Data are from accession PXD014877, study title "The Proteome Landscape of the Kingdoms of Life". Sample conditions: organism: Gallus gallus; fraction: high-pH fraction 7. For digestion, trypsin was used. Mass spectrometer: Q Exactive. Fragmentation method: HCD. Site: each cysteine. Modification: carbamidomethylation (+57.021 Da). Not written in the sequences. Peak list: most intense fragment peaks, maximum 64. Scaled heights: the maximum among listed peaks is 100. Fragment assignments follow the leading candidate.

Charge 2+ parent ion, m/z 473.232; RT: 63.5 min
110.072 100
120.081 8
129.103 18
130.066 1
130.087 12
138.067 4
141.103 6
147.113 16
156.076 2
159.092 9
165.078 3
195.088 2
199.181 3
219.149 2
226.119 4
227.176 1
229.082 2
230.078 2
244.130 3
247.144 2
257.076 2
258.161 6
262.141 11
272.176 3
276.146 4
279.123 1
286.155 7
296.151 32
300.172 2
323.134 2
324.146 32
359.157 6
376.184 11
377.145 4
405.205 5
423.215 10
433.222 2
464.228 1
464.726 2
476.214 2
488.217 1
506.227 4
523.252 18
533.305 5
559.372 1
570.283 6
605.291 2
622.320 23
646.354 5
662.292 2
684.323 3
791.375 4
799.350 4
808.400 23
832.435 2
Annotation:
y(1) +K	147.113
y(2) +D	262.141
y(3) +N	376.184
y(4) +F	523.252
y(5) +V	622.320
y(6) +W	808.400
b(2) +HW	324.146
b(3) +V	423.215
b(4) +F	570.283
b(5) +N	684.323
b(6) +D	799.350
y(1)-H2O	129.103
y(1)-NH3	130.087
y(2)-H2O	244.130
y(3)-NH3	359.157
y(4)-NH3	506.227
y(5)-NH3	605.291
y(6)-NH3	791.375
b(3)-H2O	405.205
a(2)	296.151
prec-H2O++	464.228
VF-CO internal	219.149
ND internal	230.078
VF internal	247.144
WV-CO internal	258.161
WV internal	286.155
FND internal	377.145
WVF internal	433.222
VFND internal	476.214
Imm-H	110.072
Imm-F	120.081
Imm-W	159.092
Rank 1: HWVFNDK 0.99
Modifications: none; Calculated mass: 944.4505 Da; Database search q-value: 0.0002; Protein match: Nesprin-3 (SYNE3, A0A8V0Z625); Residues: 659-665; Organism: Gallus gallus; Order not shown by the fragments: none